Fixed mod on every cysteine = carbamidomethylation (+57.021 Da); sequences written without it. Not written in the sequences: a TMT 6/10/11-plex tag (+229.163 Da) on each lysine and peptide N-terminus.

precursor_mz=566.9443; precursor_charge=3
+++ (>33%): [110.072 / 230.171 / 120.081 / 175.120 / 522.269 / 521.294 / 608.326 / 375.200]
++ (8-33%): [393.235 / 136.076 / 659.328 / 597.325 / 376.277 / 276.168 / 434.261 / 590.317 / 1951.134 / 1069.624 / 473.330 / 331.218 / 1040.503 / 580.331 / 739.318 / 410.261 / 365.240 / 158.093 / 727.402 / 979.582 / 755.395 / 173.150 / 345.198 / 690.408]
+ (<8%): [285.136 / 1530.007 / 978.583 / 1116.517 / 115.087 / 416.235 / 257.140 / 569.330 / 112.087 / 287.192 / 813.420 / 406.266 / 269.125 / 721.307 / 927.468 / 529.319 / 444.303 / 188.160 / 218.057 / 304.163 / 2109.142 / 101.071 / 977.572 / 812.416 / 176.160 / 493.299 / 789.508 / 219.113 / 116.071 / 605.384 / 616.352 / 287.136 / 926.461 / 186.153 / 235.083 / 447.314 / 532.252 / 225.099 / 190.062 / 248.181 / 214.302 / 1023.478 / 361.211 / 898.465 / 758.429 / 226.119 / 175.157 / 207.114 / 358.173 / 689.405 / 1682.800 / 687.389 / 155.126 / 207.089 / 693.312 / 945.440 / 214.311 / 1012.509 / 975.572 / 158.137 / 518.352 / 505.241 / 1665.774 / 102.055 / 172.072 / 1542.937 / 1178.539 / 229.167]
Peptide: YQSFGNNHFAER - confident
Formula: C73[13C]4H108N21[15N]O22
Calculated monoisotopic mass: 1697.8113 Da
Mass error: -0.1 ppm
Share of listed intensity explained: 62%
Bonds covered: 11 of 11
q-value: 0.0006
Species: Homo sapiens
Precursor neutral mass: 1697.811 Da
Residues whose order the peaks leave open: none
Annotation: 101.071 = immonium Q, 102.055 = immonium E, 110.072 = immonium H, 112.087 = immonium R-NH3, 120.081 = immonium F, 136.076 = immonium Y, 158.093 = y1-NH3, 172.072 = GN internal, 175.120 = y1, 219.113 = FA internal, 230.171 = cleaved tag, 257.140 = HF-CO internal, 285.136 = HF internal, 287.136 = y2-NH3, 304.163 = y2, 358.173 = y3-NH3, 365.240 = a1, 375.200 = y3, 393.235 = b1, 493.299 = a2, 505.241 = y4-NH3, 521.294 = b2, 522.269 = y4, 580.331 = a3, 590.317 = b3-H2O, 608.326 = b3, 659.328 = y5, 727.402 = a4, 755.395 = b4, 812.416 = b5, 898.465 = a6, 926.461 = b6, 1012.509 = a7, 1023.478 = b7-NH3, 1040.503 = b7, 1178.539 = y10

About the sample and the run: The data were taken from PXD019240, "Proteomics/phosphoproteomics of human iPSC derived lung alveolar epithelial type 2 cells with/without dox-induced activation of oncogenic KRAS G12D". Material from Homo sapiens was analysed. Sample conditions: strain: iPSC line with NKX2-1 GFP and SFTPC tdTomato reporters; material: iPSC-derived alveolar epithelial type 2 cells; genotype: doxycycline-inducible KRAS G12D in AAVS1; extract: whole proteome; tmt mix: doxycycline vs vehicle. The protein sample was treated with trypsin for digestion. The instrument was Q Exactive HF-X. Fragment peaks have been charge-reduced to 1+ wherever their charge could be determined.